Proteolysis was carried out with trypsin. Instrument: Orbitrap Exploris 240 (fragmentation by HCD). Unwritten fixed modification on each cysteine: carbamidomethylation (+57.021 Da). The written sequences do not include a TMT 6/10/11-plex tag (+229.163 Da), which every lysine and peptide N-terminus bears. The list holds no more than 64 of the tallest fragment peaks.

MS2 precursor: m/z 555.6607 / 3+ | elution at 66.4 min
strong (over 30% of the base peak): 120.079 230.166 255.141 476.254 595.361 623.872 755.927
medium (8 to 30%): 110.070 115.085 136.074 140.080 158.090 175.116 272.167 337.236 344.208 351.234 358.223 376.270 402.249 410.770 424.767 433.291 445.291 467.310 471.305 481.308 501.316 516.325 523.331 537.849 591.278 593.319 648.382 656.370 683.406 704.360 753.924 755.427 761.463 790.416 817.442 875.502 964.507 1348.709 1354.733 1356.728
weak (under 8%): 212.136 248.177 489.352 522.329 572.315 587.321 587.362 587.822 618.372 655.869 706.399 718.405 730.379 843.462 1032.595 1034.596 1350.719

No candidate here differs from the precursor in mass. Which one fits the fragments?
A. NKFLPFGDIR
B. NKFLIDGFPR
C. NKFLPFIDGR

Final answer: B, NKFLIDGFPR.

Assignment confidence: 0.99
Ion assignments: F immonium = 120.079; y1-NH3 = 158.090; y1 = 175.116; intact tag = 230.166; y2-NH3 = 255.141; y2 = 272.167; b1 = 344.208; b2++ = 351.234; b3++ = 424.767; y4 = 476.254; b4++ = 481.308; b5++ = 537.849; y5 = 591.278; b6++ = 595.361; b7++ = 623.872; y6 = 704.360; y7 = 817.442; y8 = 964.507